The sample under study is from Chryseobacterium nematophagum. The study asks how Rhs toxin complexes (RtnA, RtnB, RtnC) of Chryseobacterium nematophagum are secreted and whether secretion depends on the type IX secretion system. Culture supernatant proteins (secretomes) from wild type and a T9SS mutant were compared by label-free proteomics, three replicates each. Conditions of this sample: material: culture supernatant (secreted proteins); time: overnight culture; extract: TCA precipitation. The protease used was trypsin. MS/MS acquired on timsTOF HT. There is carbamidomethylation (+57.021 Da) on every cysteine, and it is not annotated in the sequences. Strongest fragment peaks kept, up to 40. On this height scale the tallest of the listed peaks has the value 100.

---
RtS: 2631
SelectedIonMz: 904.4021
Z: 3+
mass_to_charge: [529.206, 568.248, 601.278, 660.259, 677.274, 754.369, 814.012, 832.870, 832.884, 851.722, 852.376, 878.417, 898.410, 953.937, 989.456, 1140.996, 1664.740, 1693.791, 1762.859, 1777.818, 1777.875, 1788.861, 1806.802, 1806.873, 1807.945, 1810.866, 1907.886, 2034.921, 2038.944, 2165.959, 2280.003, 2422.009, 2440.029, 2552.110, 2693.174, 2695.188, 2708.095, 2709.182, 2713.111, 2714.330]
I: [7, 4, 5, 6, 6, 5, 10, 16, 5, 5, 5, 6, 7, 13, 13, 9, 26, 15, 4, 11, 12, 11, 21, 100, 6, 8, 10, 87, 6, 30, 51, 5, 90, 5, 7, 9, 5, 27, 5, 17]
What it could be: {"GTICNMGAEIGATTSTFGYDDSMRR": 0.90}
Modified residues: only the fixed ones
Calculated monoisotopic mass: 2710.1785 Da
Intensity explained: 53%
Backbone bonds with an ion: 8 of 24
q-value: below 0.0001
Stretches of unproven order: G1-I3, G11-R25
Assigned peaks: b5-NH3 (529.206); b6 (677.274); y22+++ (814.012); y15++ (832.870); y17++ (953.937); y18++ (989.456); y15 (1664.740); y16 (1777.818); y19 (2034.921); y20 (2165.959); y21 (2280.003); y22-H2O (2422.009); y22 (2440.029)